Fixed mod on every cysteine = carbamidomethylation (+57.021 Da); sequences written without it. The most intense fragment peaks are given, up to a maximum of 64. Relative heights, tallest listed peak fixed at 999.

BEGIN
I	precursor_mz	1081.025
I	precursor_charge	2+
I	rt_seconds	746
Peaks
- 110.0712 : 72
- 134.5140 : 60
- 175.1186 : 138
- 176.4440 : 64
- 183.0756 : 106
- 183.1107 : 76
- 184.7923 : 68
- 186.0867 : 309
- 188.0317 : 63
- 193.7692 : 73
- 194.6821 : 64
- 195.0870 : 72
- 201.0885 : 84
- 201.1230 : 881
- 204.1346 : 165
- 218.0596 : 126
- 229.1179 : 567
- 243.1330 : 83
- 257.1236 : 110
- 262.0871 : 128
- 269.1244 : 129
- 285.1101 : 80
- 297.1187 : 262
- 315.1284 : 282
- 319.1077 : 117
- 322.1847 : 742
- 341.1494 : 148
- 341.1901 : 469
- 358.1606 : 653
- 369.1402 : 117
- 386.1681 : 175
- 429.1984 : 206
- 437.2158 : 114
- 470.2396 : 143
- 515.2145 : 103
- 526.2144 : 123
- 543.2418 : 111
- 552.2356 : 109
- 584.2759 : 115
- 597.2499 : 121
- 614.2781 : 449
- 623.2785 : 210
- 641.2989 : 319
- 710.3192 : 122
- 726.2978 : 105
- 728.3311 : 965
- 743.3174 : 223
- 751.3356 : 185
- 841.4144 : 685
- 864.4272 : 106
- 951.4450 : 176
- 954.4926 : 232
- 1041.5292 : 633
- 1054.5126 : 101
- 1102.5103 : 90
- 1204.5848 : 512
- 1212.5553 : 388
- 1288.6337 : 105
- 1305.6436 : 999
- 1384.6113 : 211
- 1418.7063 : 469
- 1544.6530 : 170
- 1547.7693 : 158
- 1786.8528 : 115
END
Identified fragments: 1305.64 y12 | 728.33 y7 | 201.12 a2 | 841.41 y8 | 358.16 b3 | 1041.53 y10 | 229.12 b2 | 1204.58 y11 | 1418.71 y13 | 341.19 y3 | 614.28 b6 | 641.30 y6 | 186.09 int. AN | 315.13 int. EAN | 297.12 int. EAN-H2O | 954.49 y9 | 743.32 b7 | 623.28 y6-H2O | 429.20 b4 | 386.17 int. EANA | 204.13 y2 | 1547.77 y14 | 470.24 y4 | 526.21 b5-NH3 | 710.32 y7-H2O | 597.25 b6-NH3 | 584.28 y5 | 1786.85 y17-NH3 | 543.24 b5 | 257.12 int. ANA | 183.08 int. EA-H2O | 726.30 b7-NH3 | 1288.63 y12-NH3 | 1102.51 b10-H2O | 201.09 int. EA | 243.13 int. IE | 110.07 H immonium | 195.09 int. HG
Rank 1: DIEANAEITYSIISGNEHGK
Reliability: very strong
Next best: none
Chemical formula: C92H145N25O35
Matched intensity: 75%
Bond coverage: 17 of 19
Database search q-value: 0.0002

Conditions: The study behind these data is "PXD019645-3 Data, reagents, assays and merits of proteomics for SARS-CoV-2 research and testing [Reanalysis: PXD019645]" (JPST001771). Experimental condition: material: cells. The peptides come from proteins digested with trypsin. Instrument: Orbitrap Fusion Lumos.